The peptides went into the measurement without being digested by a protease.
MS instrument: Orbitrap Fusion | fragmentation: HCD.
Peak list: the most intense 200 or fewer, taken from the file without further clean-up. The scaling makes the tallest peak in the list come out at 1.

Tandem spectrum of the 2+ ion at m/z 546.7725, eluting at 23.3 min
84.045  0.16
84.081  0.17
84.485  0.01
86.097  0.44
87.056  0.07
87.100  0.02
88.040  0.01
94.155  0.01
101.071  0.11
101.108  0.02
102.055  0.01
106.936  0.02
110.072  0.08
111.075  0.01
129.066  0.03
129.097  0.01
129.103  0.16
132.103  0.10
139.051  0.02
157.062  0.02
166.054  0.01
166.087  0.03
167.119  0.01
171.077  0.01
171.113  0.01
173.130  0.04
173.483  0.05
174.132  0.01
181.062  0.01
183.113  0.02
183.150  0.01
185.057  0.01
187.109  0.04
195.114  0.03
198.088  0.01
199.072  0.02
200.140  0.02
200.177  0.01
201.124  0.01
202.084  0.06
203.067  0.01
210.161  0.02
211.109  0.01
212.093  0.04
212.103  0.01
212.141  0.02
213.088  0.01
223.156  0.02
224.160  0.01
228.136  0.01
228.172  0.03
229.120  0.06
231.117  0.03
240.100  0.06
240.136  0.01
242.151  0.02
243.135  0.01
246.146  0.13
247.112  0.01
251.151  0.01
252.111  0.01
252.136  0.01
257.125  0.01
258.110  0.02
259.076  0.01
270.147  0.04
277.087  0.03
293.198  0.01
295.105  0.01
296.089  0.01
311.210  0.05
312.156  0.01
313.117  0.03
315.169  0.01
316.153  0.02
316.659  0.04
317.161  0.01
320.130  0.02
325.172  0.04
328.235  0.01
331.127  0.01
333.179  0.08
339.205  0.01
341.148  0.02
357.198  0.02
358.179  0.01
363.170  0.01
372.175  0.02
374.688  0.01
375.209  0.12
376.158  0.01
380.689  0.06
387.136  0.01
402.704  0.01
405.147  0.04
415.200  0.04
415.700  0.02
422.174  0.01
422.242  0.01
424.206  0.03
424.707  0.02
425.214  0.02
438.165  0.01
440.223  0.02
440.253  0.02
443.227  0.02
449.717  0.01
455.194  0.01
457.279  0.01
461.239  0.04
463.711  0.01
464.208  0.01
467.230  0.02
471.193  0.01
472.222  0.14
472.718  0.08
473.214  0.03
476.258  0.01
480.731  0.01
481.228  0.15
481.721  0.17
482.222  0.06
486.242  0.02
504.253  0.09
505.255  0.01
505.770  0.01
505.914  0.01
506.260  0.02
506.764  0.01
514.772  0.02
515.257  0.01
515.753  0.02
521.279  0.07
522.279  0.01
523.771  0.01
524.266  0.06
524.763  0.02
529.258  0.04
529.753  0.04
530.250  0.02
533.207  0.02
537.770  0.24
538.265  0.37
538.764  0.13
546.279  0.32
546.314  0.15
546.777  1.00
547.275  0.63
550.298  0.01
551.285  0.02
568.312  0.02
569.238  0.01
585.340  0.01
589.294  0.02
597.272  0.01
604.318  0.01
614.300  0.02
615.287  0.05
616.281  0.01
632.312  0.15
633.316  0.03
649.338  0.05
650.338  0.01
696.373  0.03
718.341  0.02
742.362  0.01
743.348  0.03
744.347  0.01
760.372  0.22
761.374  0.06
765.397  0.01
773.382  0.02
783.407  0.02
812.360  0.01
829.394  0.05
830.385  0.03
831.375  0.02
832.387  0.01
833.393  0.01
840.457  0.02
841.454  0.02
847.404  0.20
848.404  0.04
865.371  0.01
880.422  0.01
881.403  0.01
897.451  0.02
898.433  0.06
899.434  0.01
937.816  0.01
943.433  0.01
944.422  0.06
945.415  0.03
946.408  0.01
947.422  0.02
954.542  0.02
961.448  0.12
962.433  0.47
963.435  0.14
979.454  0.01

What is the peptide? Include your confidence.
{"KVM[Oxidation]EQQSNL": "99%"}

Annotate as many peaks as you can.
84.045 imm E-H2O
84.081 imm K-NH3
86.097 imm L/I
87.056 imm N
87.100 imm L/I 13C
101.071 imm Q
101.108 a1
102.055 imm E
132.103 y1
200.177 a2
202.084 SN internal
210.161 b2-H2O
228.136 y2-H2O
228.172 b2
229.120 y2-NH3
240.100 EQ-H2O internal
246.146 y2
247.112 VM[Oxidation] internal
257.125 QQ internal
258.110 EQ internal
259.076 M[Oxidation]E-H2O internal
277.087 M[Oxidation]E internal
311.210 b3-CH4SO
315.169 y3-H2O
316.153 y3-NH3
316.659 b5++
317.161 b5++ 13C
333.179 y3
357.198 b3-H2O
358.179 b3-NH3
372.175 b6-NH3++
375.209 b3
376.158 VM[Oxidation]E internal
380.689 b6++
387.136 M[Oxidation]EQ-H2O internal
405.147 M[Oxidation]EQ internal
415.200 b7-H2O++
415.700 b7-H2O++ 13C
424.206 b7++
424.707 b7++ 13C
440.253 b4-CH4SO
443.227 y4-H2O
461.239 y4
472.222 b8-H2O++
476.258 a4
481.228 b8++
486.242 b4-H2O
504.253 b4
505.255 b4 13C
514.772 prec-CH4SO++
533.207 M[Oxidation]EQQ internal
537.770 prec-H2O++
538.265 prec-NH3++
538.764 prec-NH3++ 13C
546.777 prec++
547.275 prec++ 13C
568.312 b5-CH4SO
589.294 y5
604.318 a5
614.300 b5-H2O
615.287 b5-NH3
632.312 b5
633.316 b5 13C
696.373 b6-CH4SO
718.341 y6
742.362 b6-H2O
743.348 b6-NH3
744.347 b6-NH3 13C
760.372 b6
761.374 b6 13C
783.407 b7-CH4SO
829.394 b7-H2O
830.385 b7-NH3
847.404 b7
848.404 b7 13C
865.371 y7
897.451 b8-CH4SO
943.433 b8-H2O
944.422 b8-NH3
947.422 y8-NH3
961.448 b8

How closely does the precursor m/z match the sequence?
+2.1 ppm, based on a calculated m/z of 546.7713.

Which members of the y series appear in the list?
y1, y2, y3, y4, y5, y6 and y7.